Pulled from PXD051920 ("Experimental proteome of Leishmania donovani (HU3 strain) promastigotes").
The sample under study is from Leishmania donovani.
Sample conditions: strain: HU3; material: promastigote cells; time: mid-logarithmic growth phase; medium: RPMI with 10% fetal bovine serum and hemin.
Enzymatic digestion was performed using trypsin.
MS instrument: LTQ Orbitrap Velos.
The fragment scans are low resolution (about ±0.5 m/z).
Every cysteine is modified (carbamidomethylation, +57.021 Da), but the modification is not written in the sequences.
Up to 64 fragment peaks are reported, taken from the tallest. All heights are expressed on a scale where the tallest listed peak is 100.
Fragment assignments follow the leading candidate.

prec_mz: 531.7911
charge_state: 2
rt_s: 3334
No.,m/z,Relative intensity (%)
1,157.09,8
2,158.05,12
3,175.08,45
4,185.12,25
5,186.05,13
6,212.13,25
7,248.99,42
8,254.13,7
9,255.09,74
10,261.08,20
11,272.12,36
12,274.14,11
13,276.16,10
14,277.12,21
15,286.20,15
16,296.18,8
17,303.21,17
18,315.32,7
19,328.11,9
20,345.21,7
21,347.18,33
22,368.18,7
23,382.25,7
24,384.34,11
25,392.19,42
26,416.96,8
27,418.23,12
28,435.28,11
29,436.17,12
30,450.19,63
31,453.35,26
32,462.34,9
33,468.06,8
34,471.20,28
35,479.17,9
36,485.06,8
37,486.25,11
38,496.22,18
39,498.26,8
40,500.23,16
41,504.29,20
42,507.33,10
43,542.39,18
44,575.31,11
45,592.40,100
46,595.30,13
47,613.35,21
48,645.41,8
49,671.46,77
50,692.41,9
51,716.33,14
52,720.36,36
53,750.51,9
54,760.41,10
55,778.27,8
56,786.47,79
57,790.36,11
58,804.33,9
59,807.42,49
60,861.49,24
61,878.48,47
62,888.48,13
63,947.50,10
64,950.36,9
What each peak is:
  158.05 y1-NH3
  175.08 y1
  185.12 b2
  286.20 y2-NH3
  303.21 y2
  315.32 a4
  450.19 y3
  453.35 b5-H2O
  471.20 b5
  504.29 y4-NH3
  542.39 b6
  575.31 y5-NH3
  592.40 y5
  595.30 b7-H2O
  613.35 b7
  720.36 y6
  760.41 b8
  790.36 y7-NH3
  807.42 y7
  878.48 y8
  888.48 b9
Peptide: LAASQAAFQR [secure, 99%]
Modified residues: none
Calculated mass: 1061.5618 Da
Order not fixed by the main ion series: L1-A2